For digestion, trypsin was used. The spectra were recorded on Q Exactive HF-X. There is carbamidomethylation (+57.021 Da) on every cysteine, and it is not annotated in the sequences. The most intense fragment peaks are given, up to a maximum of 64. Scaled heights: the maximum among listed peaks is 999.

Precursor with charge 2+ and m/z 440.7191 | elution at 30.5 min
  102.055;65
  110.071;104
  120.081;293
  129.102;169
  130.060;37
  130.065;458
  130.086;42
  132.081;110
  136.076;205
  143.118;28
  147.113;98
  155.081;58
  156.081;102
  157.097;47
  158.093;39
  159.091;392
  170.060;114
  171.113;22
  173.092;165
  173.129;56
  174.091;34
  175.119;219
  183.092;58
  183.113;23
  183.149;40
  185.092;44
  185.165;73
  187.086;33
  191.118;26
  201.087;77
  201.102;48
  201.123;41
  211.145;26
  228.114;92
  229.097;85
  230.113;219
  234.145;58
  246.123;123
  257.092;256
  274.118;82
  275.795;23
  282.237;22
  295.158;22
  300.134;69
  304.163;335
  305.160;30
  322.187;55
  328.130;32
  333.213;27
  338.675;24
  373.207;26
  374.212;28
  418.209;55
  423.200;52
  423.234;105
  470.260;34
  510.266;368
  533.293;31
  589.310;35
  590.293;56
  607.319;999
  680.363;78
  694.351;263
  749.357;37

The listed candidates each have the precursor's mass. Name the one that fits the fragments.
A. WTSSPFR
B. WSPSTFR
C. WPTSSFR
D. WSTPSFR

B, sequence WSPSTFR. Tally of matched b and y ions: 3 for A, 8 for B, 3 for C and 6 for D.

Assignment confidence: 0.99
Fragment ions:
* 175.119 = y1
* 322.187 = y2
* 423.234 = y3
* 510.266 = y4
* 607.319 = y5
* 304.163 = y5 2+
* 694.351 = y6
* 274.118 = b2
* 158.093 = y1-NH3
* 305.160 = y2-NH3
* 589.310 = y5-H2O
* 590.293 = y5-NH3
* 295.158 = y5-H2O 2+
* 338.675 = y6-H2O 2+
* 246.123 = a2
* 157.097 = int SP-CO
* 185.092 = int SP
* 120.081 = imm F
* 159.091 = imm W